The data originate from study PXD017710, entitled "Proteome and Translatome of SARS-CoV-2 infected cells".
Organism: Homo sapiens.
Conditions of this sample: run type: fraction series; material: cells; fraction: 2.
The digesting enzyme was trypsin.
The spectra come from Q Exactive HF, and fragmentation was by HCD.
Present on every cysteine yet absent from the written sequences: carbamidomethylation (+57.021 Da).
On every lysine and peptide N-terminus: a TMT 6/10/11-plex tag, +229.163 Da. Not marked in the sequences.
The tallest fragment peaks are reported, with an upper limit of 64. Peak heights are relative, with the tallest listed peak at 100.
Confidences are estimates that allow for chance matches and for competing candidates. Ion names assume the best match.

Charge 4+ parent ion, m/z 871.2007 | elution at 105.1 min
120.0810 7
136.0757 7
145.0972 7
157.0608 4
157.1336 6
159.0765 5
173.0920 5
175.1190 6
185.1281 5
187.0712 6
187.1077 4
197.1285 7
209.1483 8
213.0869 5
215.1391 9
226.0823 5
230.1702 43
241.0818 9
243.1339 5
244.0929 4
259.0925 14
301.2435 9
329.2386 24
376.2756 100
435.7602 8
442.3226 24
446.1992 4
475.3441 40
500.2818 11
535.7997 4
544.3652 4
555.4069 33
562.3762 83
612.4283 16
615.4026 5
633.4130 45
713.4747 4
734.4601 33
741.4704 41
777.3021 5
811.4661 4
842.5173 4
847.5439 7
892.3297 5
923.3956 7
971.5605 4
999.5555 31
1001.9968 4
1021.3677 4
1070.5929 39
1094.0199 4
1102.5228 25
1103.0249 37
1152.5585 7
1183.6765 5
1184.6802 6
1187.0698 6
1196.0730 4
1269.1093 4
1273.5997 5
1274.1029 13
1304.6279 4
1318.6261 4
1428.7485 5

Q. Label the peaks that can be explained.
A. TA-CO internal (145.10), AL-CO internal (157.13), SA internal (159.08), TA internal (173.09), AL internal (185.13), GE internal (187.07), VS internal (187.11), LT-H2O internal (197.13), LT internal (215.14), tag ion (230.17), EE-H2O internal (241.08), LE internal (243.13), EE internal (259.09), a1 (301.24), b1 (329.24), y1 (376.28), b2 (442.32), SRSD internal (446.20), y2 (475.34), y3-H2O (544.37), b3 (555.41), y3 (562.38), b4 (612.43), y4-H2O (615.40), y4 (633.41), a5 (713.47), y5 (734.46), b5 (741.47), y6 (847.54), a7 (971.56), b7 (999.56), b8 (1070.59), b18-NH3(2+) (1094.02), b18(2+) (1102.52), b18(2+) iso1 (1103.02), b9 (1183.68), b9 iso1 (1184.68), b20-NH3(2+) (1187.07), b22-H2O(2+) (1273.60), b22-NH3(2+) (1274.10)

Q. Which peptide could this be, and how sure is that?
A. VLLGEEEALEDDSESRSDVSSSALTASVK (0.99)

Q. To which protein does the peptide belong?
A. Huntingtin (HTT, P42858), residues 443 to 471.

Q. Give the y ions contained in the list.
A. y1, y2, y3, y4, y5 and y6.